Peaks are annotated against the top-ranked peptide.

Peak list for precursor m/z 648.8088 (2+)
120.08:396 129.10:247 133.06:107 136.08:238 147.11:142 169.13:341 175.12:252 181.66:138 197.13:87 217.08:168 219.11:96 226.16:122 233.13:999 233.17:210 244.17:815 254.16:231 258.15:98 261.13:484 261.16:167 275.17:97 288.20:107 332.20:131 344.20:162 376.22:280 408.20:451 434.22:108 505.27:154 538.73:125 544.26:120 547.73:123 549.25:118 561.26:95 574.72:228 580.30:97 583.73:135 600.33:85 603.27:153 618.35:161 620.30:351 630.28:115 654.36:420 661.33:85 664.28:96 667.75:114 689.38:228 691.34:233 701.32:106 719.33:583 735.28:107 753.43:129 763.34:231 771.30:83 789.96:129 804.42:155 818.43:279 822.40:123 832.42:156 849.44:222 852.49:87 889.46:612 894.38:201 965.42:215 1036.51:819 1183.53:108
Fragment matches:
ion	m/z
y1	175.12
y3	434.22
y4	549.25
y5	664.28
y6	763.34
y7	894.38
y8	965.42
y10	1183.53
b2	261.16
b3	332.20
a2	233.17
imm F	120.08
Possible peptides:
1) IFAAMVDDC[Carbamidomethyl]VR - very high, 99%
Modified residues: carbamidomethylation on C9
Calculated mass: 1295.6002 Da
Error: +2.2 ppm
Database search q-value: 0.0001
Source protein: Mycofactocin precursor peptide peptidase (mftE, P9WP59)
Position in protein: 227-237
Taxon: Mycobacterium tuberculosis
Precursor neutral mass: 1295.603 Da
Residues the ladder does not order: C9-V10
Another precursor seems to contribute: M[Oxidation]LFAEALETQK [z=2] - y1 147.11, b2 261.13, y2 275.17, y3 376.22, b3 408.20, y4 505.27, y5 618.35, y6 689.38, y7 818.43, y8 889.46

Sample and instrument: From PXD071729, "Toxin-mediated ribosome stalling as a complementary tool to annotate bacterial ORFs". In terms of species, the sample is from Mycobacterium tuberculosis H37Rv. Proteins were digested with trypsin. The data come from Orbitrap Eclipse.